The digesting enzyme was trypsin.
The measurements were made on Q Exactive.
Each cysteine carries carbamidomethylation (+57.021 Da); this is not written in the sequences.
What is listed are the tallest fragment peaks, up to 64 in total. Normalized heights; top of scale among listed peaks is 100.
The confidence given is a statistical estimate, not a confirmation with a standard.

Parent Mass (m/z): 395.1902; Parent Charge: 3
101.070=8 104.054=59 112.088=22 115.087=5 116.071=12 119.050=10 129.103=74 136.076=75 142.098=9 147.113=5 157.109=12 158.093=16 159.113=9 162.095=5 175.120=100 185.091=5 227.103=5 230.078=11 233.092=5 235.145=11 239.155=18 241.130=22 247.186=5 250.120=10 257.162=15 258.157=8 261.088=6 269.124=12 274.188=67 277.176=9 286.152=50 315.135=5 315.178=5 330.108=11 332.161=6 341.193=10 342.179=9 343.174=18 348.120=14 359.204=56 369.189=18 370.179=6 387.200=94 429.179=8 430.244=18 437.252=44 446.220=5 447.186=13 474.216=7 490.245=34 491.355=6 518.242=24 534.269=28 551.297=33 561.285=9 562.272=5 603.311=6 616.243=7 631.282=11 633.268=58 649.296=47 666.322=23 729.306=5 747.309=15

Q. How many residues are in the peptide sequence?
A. It contains 9 residues.

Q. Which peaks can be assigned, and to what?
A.
175.12: y1
274.19: y2
437.25: y3
551.30: y4
666.32: y5
286.15: b2
387.20: b3
518.24: b4
633.27: b5
747.31: b6
157.11: y1-H2O
158.09: y1-NH3
257.16: y2-NH3
534.27: y4-NH3
649.30: y5-NH3
269.12: b2-NH3
369.19: b3-H2O
616.24: b5-NH3
729.31: b6-H2O
258.16: a2
359.20: a3
490.25: a4
230.08: DN internal
104.05: immonium M
112.09: immonium R-NH3
136.08: immonium Y

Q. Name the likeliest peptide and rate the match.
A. RETMDNYVR, probability 0.99